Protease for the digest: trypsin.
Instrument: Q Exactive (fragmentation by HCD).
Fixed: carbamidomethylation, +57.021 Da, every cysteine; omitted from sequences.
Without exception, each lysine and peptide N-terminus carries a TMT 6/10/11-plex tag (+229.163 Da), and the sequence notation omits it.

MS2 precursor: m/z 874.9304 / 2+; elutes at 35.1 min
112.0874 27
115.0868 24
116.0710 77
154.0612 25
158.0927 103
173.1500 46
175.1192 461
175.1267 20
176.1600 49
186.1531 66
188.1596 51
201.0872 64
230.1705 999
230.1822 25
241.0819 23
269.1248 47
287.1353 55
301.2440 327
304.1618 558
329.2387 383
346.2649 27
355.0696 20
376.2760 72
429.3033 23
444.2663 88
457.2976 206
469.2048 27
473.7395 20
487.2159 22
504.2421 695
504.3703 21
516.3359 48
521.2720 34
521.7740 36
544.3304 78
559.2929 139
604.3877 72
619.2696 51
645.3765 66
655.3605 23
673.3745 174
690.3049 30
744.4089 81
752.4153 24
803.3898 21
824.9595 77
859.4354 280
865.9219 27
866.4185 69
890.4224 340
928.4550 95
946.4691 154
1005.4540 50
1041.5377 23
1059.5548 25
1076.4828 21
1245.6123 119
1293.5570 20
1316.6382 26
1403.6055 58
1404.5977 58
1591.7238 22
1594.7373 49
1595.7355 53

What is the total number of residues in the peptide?
Residues: 14.

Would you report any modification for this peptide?
None.

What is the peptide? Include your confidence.
VQSEADSLADAEER
How sure: confident, 99%

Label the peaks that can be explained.
imm. R-NH3 at 112.0874; y1-NH3 at 158.0927; y1 at 175.1192; int(EA) at 201.0872; cleaved tag at 230.1705; y2-NH3 at 287.1353; a1 at 301.2440; y2 at 304.1618; b1 at 329.2387; a2 at 429.3033; b2 at 457.2976; y4-NH3 at 487.2159; y4 at 504.2421; a3 at 516.3359; b3 at 544.3304; y5 at 619.2696; a4 at 645.3765; b4-H2O at 655.3605; b4 at 673.3745; y6 at 690.3049; b5 at 744.4089; y7 at 803.3898; b6 at 859.4354; prec-H2O++ at 865.9219; prec-NH3++ at 866.4185; y8 at 890.4224; b7-H2O at 928.4550; b7 at 946.4691; y9 at 1005.4540; b8-H2O at 1041.5377; b8 at 1059.5548; y10 at 1076.4828; b10 at 1245.6123; y13-NH3 at 1403.6055; y13-NH3 iso1 at 1404.5977

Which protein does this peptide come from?
Myosin-1 (Myh1, Q5SX40), residues 898 to 911 (not unique: other genes encoding it, 1).